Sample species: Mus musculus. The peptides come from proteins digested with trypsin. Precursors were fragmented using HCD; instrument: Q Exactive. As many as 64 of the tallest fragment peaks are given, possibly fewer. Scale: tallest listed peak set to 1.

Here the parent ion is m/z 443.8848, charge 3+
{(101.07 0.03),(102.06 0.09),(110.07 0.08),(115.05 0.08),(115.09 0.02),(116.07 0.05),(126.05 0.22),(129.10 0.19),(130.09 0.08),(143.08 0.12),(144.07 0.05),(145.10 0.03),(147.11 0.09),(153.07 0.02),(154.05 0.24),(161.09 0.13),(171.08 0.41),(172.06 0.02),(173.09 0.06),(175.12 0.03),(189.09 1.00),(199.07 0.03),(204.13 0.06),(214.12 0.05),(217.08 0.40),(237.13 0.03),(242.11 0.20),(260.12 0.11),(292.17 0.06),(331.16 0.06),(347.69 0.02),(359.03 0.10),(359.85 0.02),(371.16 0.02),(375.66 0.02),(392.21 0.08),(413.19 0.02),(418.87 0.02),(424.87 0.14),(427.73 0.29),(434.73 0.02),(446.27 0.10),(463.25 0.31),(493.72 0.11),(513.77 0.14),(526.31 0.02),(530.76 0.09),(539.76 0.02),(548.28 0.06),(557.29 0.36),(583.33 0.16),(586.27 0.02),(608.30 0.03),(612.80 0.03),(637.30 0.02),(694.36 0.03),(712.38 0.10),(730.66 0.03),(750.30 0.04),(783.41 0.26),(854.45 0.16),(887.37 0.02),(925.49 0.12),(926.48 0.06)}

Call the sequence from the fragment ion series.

The uncharged mass of the precursor at m/z 443.8848 (3+) is 1328.633 Da.

Take water plus a proton (19.018) as the start and read the y series from the C-terminus:
y1 147.11: +128.09 = K
y2 204.13: +57.02 = G
y? 446.27: +242.14 = possibly E + L/I, or K + N (order not shown)
y? 583.33: +137.06 = H
y? 712.38: +129.05 = E
y? 783.41: +71.03 = A
y? 854.45: +71.04 = A
y? 925.49: +71.04 = A
Last y ion to MH+: 404.15 = a gap, not read here

Combined: [404.15]AAAEH[242.14]GK. These steps give only the mass of each gap.

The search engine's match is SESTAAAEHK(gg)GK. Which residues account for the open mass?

404.15: SEST, 404.154 by calculation
242.14: K(gg), 242.138 by calculation
Peptide mass: 1328.632 Da (calculated).

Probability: 99%
Peak annotations: 102.06 is imm E, 110.07 is imm H, 115.09 is internal AA-CO, 129.10 is y1-H2O, 130.09 is y1-NH3, 143.08 is internal AA, 145.10 is internal TA-CO, 147.11 is y1, 173.09 is internal TA, 189.09 is a2, 199.07 is b2-H2O, 204.13 is y2, 214.12 is internal AAA, 217.08 is b2, 242.11 is internal STA-H2O, 260.12 is internal STA, 292.17 is y4++, 331.16 is internal STAA, 347.69 is y5-H2O++, 392.21 is y6++, 427.73 is y7++, 446.27 is y3, 463.25 is y8++, 513.77 is y9++, 548.28 is y10-H2O++, 557.29 is y10++, 583.33 is y4, 612.80 is y11-H2O++, 694.36 is y5-H2O, 712.38 is y5, 783.41 is y6, 854.45 is y7, 925.49 is y8